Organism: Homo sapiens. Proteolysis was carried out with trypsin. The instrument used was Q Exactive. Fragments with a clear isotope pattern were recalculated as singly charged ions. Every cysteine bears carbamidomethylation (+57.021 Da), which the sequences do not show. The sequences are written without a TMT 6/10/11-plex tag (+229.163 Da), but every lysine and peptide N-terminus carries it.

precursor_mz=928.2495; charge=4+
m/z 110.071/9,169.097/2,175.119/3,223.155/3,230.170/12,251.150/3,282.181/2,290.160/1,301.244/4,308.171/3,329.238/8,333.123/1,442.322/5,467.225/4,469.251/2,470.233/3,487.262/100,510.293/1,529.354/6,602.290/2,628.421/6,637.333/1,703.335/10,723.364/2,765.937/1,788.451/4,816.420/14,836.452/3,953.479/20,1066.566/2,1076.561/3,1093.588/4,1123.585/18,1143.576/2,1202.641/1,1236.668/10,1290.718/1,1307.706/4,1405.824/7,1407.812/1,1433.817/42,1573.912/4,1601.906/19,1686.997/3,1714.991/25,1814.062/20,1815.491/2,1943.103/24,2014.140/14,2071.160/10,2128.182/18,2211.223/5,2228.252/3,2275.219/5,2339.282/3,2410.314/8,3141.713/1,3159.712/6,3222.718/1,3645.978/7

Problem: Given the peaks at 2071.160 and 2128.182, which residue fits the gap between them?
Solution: The separation is 57.022, consistent with glycine (G) at residue mass 57.021.

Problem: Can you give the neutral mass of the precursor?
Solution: 3708.969 Da; that is (m/z − 1.00728) times 4.

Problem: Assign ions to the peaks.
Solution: {"y1": 175.119, "y4": 487.262, "y5": 602.290, "y6": 703.335, "y7": 816.420, "y8": 953.479, "y9": 1066.566, "y10": 1123.585, "y11": 1236.668, "y12": 1307.706, "b1": 329.238, "b2": 442.322, "b3": 529.354, "b4": 628.421, "b5": 788.451, "b8": 1076.561, "b9": 1433.817, "b10(2+)": 765.937, "b11": 1601.906, "b12": 1714.991, "b13": 1814.062, "b14": 1943.103, "b15": 2014.140, "b16": 2071.160, "b17": 2128.182, "b18": 2275.219, "y4-18": 469.251, "y4-17": 470.233, "b18-64": 2211.223, "b19-64": 2339.282, "b20-64": 2410.314, "b27-64": 3159.712, "a1": 301.244, "a9": 1405.824, "a11": 1573.912, "a12": 1686.997, "int(PA)": 169.097, "int(LH-28)": 223.155, "int(LH)": 251.150, "int(PAI)": 282.181, "int(GLH)": 308.171, "int(GM[Oxidation]Q)": 333.123, "int(HLTD)": 467.225, "int(PAIVE)": 510.293, "H immonium": 110.071, "tag ion": 230.170}

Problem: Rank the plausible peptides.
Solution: VLSVCSSNKPAIVEAGGM[Oxidation]QALGLHLTDPSQR, 99%

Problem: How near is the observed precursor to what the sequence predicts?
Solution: Calc. m/z 928.2497, error -0.2 ppm.

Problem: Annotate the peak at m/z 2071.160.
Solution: m/z 2071.160 is labelled b16, which refers to the first 16 residues (VLSVCSSNKPAIVEAG), charge 1+.

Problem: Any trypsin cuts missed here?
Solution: Missed sites: 0.

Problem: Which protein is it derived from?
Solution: Catenin beta-1 (CTNNB1, P35222), residues 346 to 376.